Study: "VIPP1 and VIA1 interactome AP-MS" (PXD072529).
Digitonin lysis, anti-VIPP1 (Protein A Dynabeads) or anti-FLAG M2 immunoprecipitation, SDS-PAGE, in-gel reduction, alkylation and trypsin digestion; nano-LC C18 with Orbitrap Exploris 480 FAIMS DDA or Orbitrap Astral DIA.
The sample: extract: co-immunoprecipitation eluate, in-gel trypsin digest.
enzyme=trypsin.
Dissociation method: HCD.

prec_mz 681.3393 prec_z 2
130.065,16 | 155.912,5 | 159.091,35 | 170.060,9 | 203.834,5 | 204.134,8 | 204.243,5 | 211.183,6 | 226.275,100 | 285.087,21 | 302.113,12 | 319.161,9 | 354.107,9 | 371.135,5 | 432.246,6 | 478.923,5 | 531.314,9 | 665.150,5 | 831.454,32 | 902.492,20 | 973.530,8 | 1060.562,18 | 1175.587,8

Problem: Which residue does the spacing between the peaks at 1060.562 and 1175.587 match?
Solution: A residue mass of 115.027, that of aspartate (D), matches the observed gap of 115.025.

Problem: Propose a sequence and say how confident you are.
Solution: WDSAAGGSVVLDGK
Probability correct: 99%

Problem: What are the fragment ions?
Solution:
mz,ion
159.091,imm W
204.134,y2
302.113,b2
319.161,y3
371.135,b3-H2O
432.246,y4
531.314,y5
831.454,y9
902.492,y10
973.530,y11
1060.562,y12
1175.587,y13

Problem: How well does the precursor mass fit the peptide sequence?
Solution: Calculated m/z 681.3384 implies an error of +1.3 ppm.

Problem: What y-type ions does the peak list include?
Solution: y2, y3, y4, y5, y9, y10, y11, y12 and y13.